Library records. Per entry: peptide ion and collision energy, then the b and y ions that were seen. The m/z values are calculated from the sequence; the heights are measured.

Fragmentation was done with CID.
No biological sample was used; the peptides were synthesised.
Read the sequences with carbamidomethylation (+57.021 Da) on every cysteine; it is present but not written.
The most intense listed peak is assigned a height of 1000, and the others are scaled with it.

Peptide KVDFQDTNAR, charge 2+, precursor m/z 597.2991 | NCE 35
1) peak_mz=228.171 intensity=50 label=b2
2) peak_mz=246.156 intensity=20 label=y2
3) peak_mz=343.198 intensity=200 label=b3
4) peak_mz=360.199 intensity=20 label=y3
5) peak_mz=426.204 intensity=20 label=y7++
6) peak_mz=461.247 intensity=610 label=y4
7) peak_mz=490.266 intensity=60 label=b4
8) peak_mz=533.252 intensity=20 label=y9++
9) peak_mz=576.274 intensity=240 label=y5
10) peak_mz=618.325 intensity=30 label=b5
11) peak_mz=704.332 intensity=280 label=y6
12) peak_mz=733.352 intensity=400 label=b6
13) peak_mz=834.399 intensity=30 label=b7
14) peak_mz=851.401 intensity=600 label=y7
15) peak_mz=948.442 intensity=30 label=b8
16) peak_mz=966.428 intensity=1000 label=y8
17) peak_mz=1019.479 intensity=40 label=b9
18) peak_mz=1065.496 intensity=530 label=y9

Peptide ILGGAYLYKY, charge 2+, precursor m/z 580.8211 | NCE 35
1) peak_mz=182.081 intensity=60 label=y1
2) peak_mz=227.175 intensity=210 label=b2
3) peak_mz=284.197 intensity=20 label=b3
4) peak_mz=310.176 intensity=160 label=y2
5) peak_mz=412.255 intensity=50 label=b5
6) peak_mz=467.737 intensity=10 label=y8++
7) peak_mz=473.239 intensity=130 label=y3
8) peak_mz=490.284 intensity=100 label=b9++
9) peak_mz=524.279 intensity=50 label=y9++
10) peak_mz=586.324 intensity=20 label=y4
11) peak_mz=688.403 intensity=110 label=b7
12) peak_mz=749.387 intensity=110 label=y5
13) peak_mz=820.424 intensity=30 label=y6
14) peak_mz=851.466 intensity=300 label=b8
15) peak_mz=877.445 intensity=50 label=y7
16) peak_mz=934.467 intensity=1000 label=y8
17) peak_mz=979.561 intensity=180 label=b9
18) peak_mz=1047.551 intensity=80 label=y9

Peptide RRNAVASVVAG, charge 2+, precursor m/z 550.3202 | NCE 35
1) peak_mz=246.145 intensity=20 label=y3
2) peak_mz=299.183 intensity=20 label=b5++
3) peak_mz=313.210 intensity=120 label=b2
4) peak_mz=334.701 intensity=60 label=b6++
5) peak_mz=345.213 intensity=20 label=y4
6) peak_mz=378.217 intensity=180 label=b7++
7) peak_mz=427.252 intensity=550 label=b3
8) peak_mz=432.245 intensity=10 label=y5
9) peak_mz=472.270 intensity=30 label=y10++
10) peak_mz=477.286 intensity=1000 label=b9++
11) peak_mz=498.290 intensity=260 label=b4
12) peak_mz=503.282 intensity=130 label=y6
13) peak_mz=512.804 intensity=690 label=b10++
14) peak_mz=597.358 intensity=20 label=b5
15) peak_mz=602.351 intensity=10 label=y7
16) peak_mz=668.395 intensity=30 label=b6
17) peak_mz=755.427 intensity=20 label=b7
18) peak_mz=787.431 intensity=40 label=y9
19) peak_mz=854.495 intensity=90 label=b8
20) peak_mz=943.532 intensity=10 label=y10
21) peak_mz=953.564 intensity=30 label=b9

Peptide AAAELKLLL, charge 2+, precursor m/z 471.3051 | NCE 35
1) peak_mz=143.081 intensity=80 label=b2
2) peak_mz=214.119 intensity=100 label=b3
3) peak_mz=243.686 intensity=10 label=y4++
4) peak_mz=245.186 intensity=130 label=y2
5) peak_mz=343.161 intensity=180 label=b4
6) peak_mz=349.216 intensity=20 label=b7++
7) peak_mz=358.270 intensity=60 label=y3
8) peak_mz=400.268 intensity=450 label=y7++
9) peak_mz=405.758 intensity=300 label=b8++
10) peak_mz=435.787 intensity=50 label=y8++
11) peak_mz=456.245 intensity=230 label=b5
12) peak_mz=486.365 intensity=250 label=y4
13) peak_mz=584.340 intensity=80 label=b6
14) peak_mz=599.449 intensity=420 label=y5
15) peak_mz=697.424 intensity=320 label=b7
16) peak_mz=728.492 intensity=230 label=y6
17) peak_mz=799.529 intensity=500 label=y7
18) peak_mz=810.508 intensity=1000 label=b8
19) peak_mz=870.566 intensity=10 label=y8

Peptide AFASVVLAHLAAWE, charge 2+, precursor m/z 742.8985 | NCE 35
1) peak_mz=334.140 intensity=210 label=y2
2) peak_mz=405.177 intensity=130 label=y3
3) peak_mz=476.214 intensity=40 label=y4
4) peak_mz=540.814 intensity=50 label=b11++
5) peak_mz=575.319 intensity=20 label=b6
6) peak_mz=576.332 intensity=140 label=b12++
7) peak_mz=589.298 intensity=10 label=y5
8) peak_mz=633.846 intensity=50 label=y12++
9) peak_mz=669.372 intensity=1000 label=b13++
10) peak_mz=688.403 intensity=30 label=b7
11) peak_mz=707.380 intensity=20 label=y13++
12) peak_mz=726.357 intensity=30 label=y6
13) peak_mz=759.440 intensity=10 label=b8
14) peak_mz=797.394 intensity=60 label=y7
15) peak_mz=896.499 intensity=30 label=b9
16) peak_mz=910.478 intensity=50 label=y8
17) peak_mz=1009.547 intensity=120 label=y9
18) peak_mz=1080.620 intensity=500 label=b11
19) peak_mz=1151.657 intensity=860 label=b12
20) peak_mz=1337.736 intensity=20 label=b13